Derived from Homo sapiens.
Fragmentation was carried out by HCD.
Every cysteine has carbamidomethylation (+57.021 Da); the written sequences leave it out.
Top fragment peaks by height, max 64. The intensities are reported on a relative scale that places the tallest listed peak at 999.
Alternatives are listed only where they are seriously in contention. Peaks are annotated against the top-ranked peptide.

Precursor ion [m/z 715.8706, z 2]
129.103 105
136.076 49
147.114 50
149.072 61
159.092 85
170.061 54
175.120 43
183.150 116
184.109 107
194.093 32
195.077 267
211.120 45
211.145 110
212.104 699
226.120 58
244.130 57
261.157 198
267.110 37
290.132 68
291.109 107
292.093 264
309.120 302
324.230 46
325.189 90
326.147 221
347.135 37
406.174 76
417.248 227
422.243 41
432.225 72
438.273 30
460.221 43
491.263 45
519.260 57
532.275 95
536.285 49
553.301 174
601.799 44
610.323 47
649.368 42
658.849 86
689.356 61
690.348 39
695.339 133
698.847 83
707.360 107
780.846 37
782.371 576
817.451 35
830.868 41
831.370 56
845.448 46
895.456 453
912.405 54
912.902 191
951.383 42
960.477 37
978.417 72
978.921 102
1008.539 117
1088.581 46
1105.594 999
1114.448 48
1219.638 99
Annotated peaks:
147.114	y1
261.157	y2
417.248	y4
532.275	y5
695.339	y6
782.371	y7
895.456	y8
1008.539	y9
1105.594	y10
553.301	y10++
1219.638	y11
610.323	y11++
658.849	y12++
212.104	b2
326.147	b3
536.285	b5
649.368	b6
129.103	y1-H2O
244.130	y2-NH3
194.093	b2-H2O
195.077	b2-NH3
309.120	b3-NH3
406.174	b4-NH3
519.260	b5-NH3
184.109	a2
707.360	precursor-NH3++
183.150	internal PI-CO
211.145	internal PI
324.230	internal PII
325.189	internal NPI
422.243	internal PNPI
438.273	internal NPII
689.356	internal PIISYD
136.076	Imm-Y
ID: NPNPIISYDGVNK
Est. probability: 0.99
Modifications: none | Monoisotopic mass: 1429.7201 Da | Mass error: +4.5 ppm | Backbone bonds with an ion: 11 of 12 | Source protein: Target of rapamycin complex subunit LST8 (MLST8, Q9BVC4) | Protein positions: 74-86 | Neutral mass: 1429.727 Da | Stretches of unproven order: G10-V11